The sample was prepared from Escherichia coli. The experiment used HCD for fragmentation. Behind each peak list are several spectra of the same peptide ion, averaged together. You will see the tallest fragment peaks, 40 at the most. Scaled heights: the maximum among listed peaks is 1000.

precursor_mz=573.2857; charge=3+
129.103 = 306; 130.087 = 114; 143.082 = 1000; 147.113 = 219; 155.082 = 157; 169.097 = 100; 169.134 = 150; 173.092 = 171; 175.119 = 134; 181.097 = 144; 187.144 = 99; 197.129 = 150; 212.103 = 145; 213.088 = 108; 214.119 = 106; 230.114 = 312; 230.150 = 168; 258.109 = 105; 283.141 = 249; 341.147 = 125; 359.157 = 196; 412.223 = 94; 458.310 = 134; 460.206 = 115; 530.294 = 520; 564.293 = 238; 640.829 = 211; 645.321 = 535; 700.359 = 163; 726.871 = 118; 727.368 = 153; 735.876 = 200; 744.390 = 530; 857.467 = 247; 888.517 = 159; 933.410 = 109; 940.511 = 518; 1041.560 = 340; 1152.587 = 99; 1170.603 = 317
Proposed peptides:
1) AAATQEM[+57.0215]TLVDTPNAK [0.80]
2) AAATQE[+57.0215]MTLVDTPNAK [0.10]
The site of the modification is ambiguous.
From protein: Proline--tRNA ligase (proS, P16659)
Species: Escherichia coli
Ions assigned for the leading candidate: y(1) = 147.113 | y(5) = 530.294 | y(6) = 645.321 | y(7) = 744.390 | y(8) = 857.467 | b(2) = 143.082 | b(3) = 214.119 | y(1)-H2O = 129.103 | y(1)-NH3 = 130.087 | y(4)-NH3 = 412.223 | y(7)-NH3 = 727.368 | y(9)-H2O = 940.511 | AT-H2O internal = 155.082 | AT internal = 173.092 | PN internal = 212.103 | TQ internal = 230.114 | QE internal = 258.109 | PNA internal = 283.141 | TQE-H2O internal = 341.147 | TQE internal = 359.157